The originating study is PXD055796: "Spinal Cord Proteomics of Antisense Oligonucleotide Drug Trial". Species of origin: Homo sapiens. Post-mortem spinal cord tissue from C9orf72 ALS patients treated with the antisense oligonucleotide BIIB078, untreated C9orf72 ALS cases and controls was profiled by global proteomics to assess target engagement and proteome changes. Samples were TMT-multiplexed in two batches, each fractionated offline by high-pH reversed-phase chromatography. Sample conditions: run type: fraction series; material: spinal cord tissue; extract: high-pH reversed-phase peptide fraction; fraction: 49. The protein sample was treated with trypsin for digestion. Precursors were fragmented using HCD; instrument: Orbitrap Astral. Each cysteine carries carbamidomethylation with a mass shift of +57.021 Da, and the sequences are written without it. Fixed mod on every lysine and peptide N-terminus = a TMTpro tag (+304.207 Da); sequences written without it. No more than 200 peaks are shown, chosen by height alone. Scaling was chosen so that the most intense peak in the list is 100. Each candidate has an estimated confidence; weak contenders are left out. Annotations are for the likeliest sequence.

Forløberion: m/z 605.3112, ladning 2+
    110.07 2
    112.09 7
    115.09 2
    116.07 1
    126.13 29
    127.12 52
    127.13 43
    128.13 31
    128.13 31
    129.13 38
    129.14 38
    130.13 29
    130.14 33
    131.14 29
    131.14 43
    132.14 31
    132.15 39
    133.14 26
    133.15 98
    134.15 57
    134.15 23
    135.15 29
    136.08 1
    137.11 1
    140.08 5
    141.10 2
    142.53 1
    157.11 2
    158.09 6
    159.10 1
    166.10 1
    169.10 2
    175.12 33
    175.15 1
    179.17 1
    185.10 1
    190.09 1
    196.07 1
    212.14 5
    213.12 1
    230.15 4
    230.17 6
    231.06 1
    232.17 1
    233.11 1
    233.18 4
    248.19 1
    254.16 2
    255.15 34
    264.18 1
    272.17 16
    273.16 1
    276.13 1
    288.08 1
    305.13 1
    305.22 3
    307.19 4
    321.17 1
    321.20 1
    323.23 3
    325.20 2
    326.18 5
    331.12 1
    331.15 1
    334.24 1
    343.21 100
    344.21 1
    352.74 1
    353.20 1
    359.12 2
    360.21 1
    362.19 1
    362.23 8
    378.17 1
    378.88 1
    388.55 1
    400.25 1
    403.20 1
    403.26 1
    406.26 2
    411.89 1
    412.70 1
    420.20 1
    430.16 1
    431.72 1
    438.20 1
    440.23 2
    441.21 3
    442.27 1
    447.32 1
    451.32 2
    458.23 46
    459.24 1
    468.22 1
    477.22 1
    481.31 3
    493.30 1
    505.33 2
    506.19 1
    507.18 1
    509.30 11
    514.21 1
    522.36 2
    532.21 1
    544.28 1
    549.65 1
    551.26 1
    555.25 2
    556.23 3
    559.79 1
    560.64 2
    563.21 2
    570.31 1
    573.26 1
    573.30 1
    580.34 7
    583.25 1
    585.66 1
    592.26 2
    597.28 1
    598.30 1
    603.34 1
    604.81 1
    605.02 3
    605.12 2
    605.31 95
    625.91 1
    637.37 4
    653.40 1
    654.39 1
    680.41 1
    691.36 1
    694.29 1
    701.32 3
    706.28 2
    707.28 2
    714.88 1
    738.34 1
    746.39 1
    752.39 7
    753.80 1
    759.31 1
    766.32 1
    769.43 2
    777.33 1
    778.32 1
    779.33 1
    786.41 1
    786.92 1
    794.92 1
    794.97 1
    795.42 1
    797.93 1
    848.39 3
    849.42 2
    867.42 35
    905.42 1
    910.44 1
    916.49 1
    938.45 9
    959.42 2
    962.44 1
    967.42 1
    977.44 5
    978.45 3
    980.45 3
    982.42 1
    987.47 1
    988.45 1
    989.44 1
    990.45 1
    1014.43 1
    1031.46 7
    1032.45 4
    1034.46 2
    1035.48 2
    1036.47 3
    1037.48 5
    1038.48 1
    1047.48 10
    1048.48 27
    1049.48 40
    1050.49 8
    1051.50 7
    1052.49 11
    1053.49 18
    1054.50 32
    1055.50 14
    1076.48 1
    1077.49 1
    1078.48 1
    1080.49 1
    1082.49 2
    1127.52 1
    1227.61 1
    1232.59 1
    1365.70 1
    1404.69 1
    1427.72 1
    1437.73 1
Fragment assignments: y1 (175.12); y2 (272.17); y3 (343.21); y4 (458.23); y5 (573.26); y7 (701.32); y8 (848.39); b1 (362.23); b2 (509.30); b3 (580.34); b4 (637.37); b5 (752.39); b6 (867.42); b7 (938.45); y1-H2O (157.11); y1-NH3 (158.09); y2-H2O (254.16); y2-NH3 (255.15); y3-H2O (325.20); y3-NH3 (326.18); y4-H2O (440.23); y4-NH3 (441.21); y5-H2O (555.25); y5-NH3 (556.23); a1 (334.24); a2 (481.31); p++ (605.31); AP-CO internal (141.10); AP internal (169.10); DD internal (231.06); FAG internal (276.13); GDD internal (288.08); AGDD internal (359.12); immonium R-NH3 (112.09); cleaved tag (305.22); tag reporter (126.13); tag reporter (127.12); tag reporter (127.13); tag reporter (128.13); tag reporter (128.13); tag reporter (129.13); tag reporter (129.14); tag reporter (130.13); tag reporter (130.14); tag reporter (131.14); tag reporter (131.14); tag reporter (132.14); tag reporter (132.15); tag reporter (133.14); tag reporter (133.15); tag reporter (134.15); tag reporter (134.15); tag reporter (135.15); y1-NH3 M+1 (159.10); y3 M+1 (344.21); y4 M+1 (459.24)
Top candidate: GFAGDDAPR
How sure: 99%
Mods: only the fixed ones
Formula: C46[13C]7H81N13[15N]2O17
Theoretical neutral mass: 1208.6110 Da
Error: -2.6 ppm
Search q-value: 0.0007
Termini: one end was not made by the enzyme